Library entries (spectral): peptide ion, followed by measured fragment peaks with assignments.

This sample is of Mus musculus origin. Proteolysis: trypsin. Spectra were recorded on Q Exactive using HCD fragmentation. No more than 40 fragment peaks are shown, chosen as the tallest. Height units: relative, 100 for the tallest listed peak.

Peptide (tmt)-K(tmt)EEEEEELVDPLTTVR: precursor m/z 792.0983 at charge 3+
1428.7416, int 5
983.5266, int 5
884.5293, int 9
870.4437, int 6
845.4378, int 18 (b10(2+)+i)
844.9357, int 15 (b10(2+))
801.4459, int 4 (y7)
771.4453, int 16
737.8877, int 16 (b8(2+))
714.4236, int 4
700.3375, int 8
692.4150, int 4
686.4200, int 100 (y6)
681.3460, int 53 (b7(2+))
669.3980, int 4 (y6-NH3)
668.4097, int 5 (y6-H2O)
667.3479, int 15
642.3933, int 7
616.8246, int 26 (b6(2+))
602.8272, int 11
601.3398, int 14
552.3030, int 18 (b5(2+))
538.3060, int 8
487.7825, int 14 (b4(2+))
476.2831, int 5 (y4)
473.7844, int 9
472.2980, int 6
423.2607, int 13 (b3(2+))
409.2631, int 6
395.2294, int 4
376.2760, int 10
359.2130, int 20
358.7393, int 9 (b2(2+))
344.7420, int 7
331.2183, int 9
230.1704, int 34 (tag ion)
211.1444, int 5 (int PL)
183.1496, int 7 (int PL-CO)
175.1192, int 33 (y1)
158.0925, int 5 (y1-NH3)
ID confidence: near certain, 99%